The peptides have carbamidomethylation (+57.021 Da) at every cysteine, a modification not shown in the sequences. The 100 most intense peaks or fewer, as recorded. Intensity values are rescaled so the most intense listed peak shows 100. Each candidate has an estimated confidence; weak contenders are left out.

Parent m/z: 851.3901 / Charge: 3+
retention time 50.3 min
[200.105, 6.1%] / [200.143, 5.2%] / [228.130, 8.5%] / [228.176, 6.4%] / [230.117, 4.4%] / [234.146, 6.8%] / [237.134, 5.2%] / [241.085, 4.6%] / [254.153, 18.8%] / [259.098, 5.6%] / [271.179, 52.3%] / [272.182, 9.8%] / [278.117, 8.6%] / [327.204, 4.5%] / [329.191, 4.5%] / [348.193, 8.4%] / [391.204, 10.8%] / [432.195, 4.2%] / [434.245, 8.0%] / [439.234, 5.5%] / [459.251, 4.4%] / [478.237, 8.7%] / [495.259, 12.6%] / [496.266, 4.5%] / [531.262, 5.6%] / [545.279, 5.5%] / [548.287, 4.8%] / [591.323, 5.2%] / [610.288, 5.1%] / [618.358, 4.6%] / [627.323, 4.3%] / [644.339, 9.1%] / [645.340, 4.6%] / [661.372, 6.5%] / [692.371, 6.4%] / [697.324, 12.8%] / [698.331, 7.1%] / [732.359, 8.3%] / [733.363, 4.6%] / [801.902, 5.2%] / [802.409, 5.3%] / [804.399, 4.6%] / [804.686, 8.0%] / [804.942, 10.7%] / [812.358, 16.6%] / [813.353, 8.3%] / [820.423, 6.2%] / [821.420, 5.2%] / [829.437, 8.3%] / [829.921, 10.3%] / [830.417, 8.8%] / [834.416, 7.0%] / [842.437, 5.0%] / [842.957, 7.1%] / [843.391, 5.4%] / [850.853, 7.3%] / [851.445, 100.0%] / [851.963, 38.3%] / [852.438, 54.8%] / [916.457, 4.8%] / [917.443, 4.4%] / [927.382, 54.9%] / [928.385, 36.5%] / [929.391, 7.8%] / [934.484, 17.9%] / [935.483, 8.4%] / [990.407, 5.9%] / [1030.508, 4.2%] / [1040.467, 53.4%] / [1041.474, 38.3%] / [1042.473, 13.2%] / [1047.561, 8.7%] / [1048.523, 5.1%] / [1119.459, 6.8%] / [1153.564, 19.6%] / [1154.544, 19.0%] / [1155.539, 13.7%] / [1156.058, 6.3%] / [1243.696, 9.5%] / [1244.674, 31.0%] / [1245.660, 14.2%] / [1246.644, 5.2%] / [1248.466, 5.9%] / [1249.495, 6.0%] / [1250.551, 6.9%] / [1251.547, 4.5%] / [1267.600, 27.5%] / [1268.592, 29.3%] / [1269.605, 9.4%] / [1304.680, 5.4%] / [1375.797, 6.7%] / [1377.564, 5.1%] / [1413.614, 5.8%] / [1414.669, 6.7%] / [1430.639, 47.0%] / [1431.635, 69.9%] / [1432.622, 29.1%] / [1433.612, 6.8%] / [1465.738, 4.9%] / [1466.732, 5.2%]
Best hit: SKEEEEEEEEEQLNQTLAEMK
Match probability: 0.90
Modifications: none
Bonds covered: 9 of 20
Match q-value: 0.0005
Species: Homo sapiens
Neutral mass: 2551.148 Da
Peak annotations: 934.484 y8; 478.237 y4; 1047.561 y9; 935.483 y8 isotope; 1119.459 b9; 692.371 y6; 820.423 y7; 1248.466 b10; 990.407 b8; 1304.680 y11; 821.420 y7 isotope; 591.323 y5; 916.457 y8-H2O; 917.443 y8-NH3; 1030.508 y9-NH3

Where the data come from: Organism of origin: Homo sapiens. Recorded for this sample: strain: HK-2; material: cells. Peptides were produced with trypsin as the protease. Measured on Q Exactive (HCD).